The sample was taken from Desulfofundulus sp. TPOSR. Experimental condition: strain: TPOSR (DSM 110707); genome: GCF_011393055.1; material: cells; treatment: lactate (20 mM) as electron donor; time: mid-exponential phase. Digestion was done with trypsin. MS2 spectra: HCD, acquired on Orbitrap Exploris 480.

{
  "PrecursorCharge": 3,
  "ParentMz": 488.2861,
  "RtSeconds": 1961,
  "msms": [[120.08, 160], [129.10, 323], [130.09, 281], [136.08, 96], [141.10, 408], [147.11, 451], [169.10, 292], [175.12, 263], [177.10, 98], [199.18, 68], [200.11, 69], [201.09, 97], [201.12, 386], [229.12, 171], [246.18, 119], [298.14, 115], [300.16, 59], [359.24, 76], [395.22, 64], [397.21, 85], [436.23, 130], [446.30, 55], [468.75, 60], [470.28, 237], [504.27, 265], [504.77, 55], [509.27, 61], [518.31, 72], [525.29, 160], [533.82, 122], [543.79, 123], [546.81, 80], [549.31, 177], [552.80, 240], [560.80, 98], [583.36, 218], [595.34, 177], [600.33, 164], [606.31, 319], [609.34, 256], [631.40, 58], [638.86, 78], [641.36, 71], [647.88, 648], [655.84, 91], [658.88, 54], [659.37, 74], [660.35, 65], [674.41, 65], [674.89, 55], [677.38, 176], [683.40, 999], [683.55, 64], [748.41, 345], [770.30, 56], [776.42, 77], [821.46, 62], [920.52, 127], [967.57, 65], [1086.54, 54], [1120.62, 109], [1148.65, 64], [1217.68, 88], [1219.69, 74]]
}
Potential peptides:
1. PAEVVHRVESLVK (0.99)
Elemental formula: C65H111N19O19
Error: +4.2 ppm
Measured neutral mass: 1461.836 Da
Residues whose order the peaks leave open: H6-R7, V8-E9
Labelled peaks: y12^2+ at 683.40, y11^2+ at 647.88, y1 at 147.11, a2 at 141.10, int. SL at 201.12, y1-H2O at 129.10, b2 at 169.10, y1-NH3 at 130.09, b11^2+ at 609.34, b10^2+ at 552.80, y10^2+ at 583.36, int. EV at 229.12, b11-H2O^2+ at 600.33, b10-H2O^2+ at 543.79, y9^2+ at 533.82, y2 at 246.18, b3 at 298.14, int. AE at 201.09, b11 at 1217.68, b4 at 397.21, y6 at 674.41, y8 at 967.57, b7^2+ at 395.22, b9^2+ at 509.27, int. AEV at 300.16, y4 at 446.30, y12-NH3^2+ at 674.89, b12^2+ at 658.88